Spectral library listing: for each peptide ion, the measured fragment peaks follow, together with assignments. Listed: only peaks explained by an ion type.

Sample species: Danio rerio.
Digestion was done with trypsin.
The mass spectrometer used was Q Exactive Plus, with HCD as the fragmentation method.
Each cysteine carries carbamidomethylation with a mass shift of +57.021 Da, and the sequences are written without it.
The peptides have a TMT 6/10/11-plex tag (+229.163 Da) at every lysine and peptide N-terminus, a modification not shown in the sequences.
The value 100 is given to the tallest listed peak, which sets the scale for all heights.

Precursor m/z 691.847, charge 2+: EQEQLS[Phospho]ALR
642.856: 100 [precursor-H3PO4 2+] | 175.118: 12 [y1] | 230.169: 9 [cleaved tag] | 359.211: 3 [b1] | 744.370: 3 [b4] | 112.087: 2 [R-NH3 immonium] | 616.309: 2 [b3] | 997.512: 2 [b7-H3PO4] | 669.404: 2 [y6-H3PO4] | 359.238: 2 [y3] |
1110.596: 2 [b8-H3PO4] | 102.055: 2 [E immonium] | 487.270: 1 [b2] | 158.092: 1 [y1-NH3] | 288.201: 1 [y2] | 271.175: 1 [y2-NH3] | 331.216: 1 [a1] | 857.455: 1 [b5]
Assignment confidence: 0.99

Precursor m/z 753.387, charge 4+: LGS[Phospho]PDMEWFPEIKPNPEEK
819.973: 100 [y10 2+] | 159.091: 71 [W immonium] | 120.081: 50 [F immonium] | 1039.432: 36 [b7] | 230.169: 32 [cleaved tag] | 942.510: 24 [y6] | 469.295: 21 [b3-H3PO4] | 731.410: 21 [y4] | 697.441: 19 [internal-PEIK] | 779.350: 18 [b5] |
376.274: 17 [y1] | 227.102: 15 [internal-PE] | 893.508: 14 [y11 2+] | 941.454: 12 [b7-H3PO4] | 546.985: 11 [y10 3+] | 650.384: 10 [y7 2+] | 505.316: 10 [y2] | 706.926: 9 [y8 2+] | 1225.512: 9 [b8] | 910.390: 8 [b6] |
366.209: 7 [y4 2+] | 681.376: 7 [b5-H3PO4] | 212.102: 7 [internal-PN] | 199.107: 6 [internal-PE-CO] | 102.055: 6 [E immonium] | 104.053: 5 [M immonium] | 771.447: 5 [y9 2+] | 1127.532: 5 [b8-H3PO4] | 908.539: 4 [internal-PEIKPN] | 343.254: 3 [b1] |
261.089: 3 [internal-ME] | 374.169: 3 [internal-FPE] | 340.185: 3 [internal-PEI] | 471.756: 3 [y6 2+]
Assignment confidence: 0.99